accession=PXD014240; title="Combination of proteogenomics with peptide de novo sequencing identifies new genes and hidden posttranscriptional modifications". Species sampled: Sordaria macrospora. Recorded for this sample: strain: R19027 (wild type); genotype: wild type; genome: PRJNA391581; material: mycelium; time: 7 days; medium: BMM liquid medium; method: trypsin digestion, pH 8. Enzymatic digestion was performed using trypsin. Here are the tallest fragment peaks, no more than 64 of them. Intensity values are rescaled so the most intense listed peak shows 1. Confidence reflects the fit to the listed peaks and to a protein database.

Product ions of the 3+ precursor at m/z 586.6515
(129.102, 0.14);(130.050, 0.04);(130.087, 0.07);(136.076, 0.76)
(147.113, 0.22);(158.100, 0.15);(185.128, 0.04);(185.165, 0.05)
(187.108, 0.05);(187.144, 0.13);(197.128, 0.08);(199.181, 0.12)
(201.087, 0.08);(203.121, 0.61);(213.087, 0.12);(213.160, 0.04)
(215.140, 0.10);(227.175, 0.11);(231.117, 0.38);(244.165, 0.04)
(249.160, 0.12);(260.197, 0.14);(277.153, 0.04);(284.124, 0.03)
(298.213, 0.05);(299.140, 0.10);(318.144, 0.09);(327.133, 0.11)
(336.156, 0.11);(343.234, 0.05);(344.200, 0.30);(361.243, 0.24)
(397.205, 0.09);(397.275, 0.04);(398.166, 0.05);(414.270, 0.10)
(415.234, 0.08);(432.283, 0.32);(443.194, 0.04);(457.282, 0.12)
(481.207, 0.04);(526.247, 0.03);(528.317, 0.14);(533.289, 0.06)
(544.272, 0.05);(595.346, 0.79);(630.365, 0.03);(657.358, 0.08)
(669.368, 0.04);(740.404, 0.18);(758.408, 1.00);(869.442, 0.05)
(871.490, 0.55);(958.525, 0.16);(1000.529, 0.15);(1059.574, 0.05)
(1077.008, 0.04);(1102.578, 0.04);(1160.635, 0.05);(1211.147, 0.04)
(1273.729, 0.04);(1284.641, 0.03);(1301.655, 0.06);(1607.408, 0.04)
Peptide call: MVILAETELYYATLK
Assignment confidence: 0.99
Not ruled out: -
Modified residues: none
Formula: C82H132N16O24S
Error: +0.3 ppm
Intensity explained: 84%
Cleavages seen: 13 of 14
Protein's organism: Sordaria macrospora
Residues the ladder does not order: M1-V2
Peak assignments: 147.11 is y1 +K | 260.20 is y2 +L | 361.24 is y3 +T | 432.28 is y4 +A | 595.35 is y5 +Y | 871.49 is y7 +LY | 1301.66 is y11 | 231.12 is b2 +MV | 344.20 is b3 +I | 457.28 is b4 +L | 528.32 is b5 +A | 657.36 is b6 +E | 758.41 is b7 +T | 1000.53 is b9 +EL | 129.10 is y1-H2O | 130.09 is y1-NH3 | 343.23 is y3-H2O | 414.27 is y4-H2O | 1284.64 is y11-NH3 | 740.40 is b7-H2O | 869.44 is b8-H2O | 203.12 is a2 | 185.13 is int. LA | 185.17 is int. VI-CO | 187.14 is int. TL-CO | 197.13 is int. TL-H2O | 199.18 is int. IL-CO | 201.09 is int. AE | 213.16 is int. VI | 215.14 is int. TL | 227.18 is int. IL | 249.16 is int. LY-CO | 277.15 is int. LY | 298.21 is int. ILA | 299.14 is int. YY-CO | 318.14 is int. YAT-H2O | 327.13 is int. YY | 336.16 is int. YAT | 136.08 is imm Y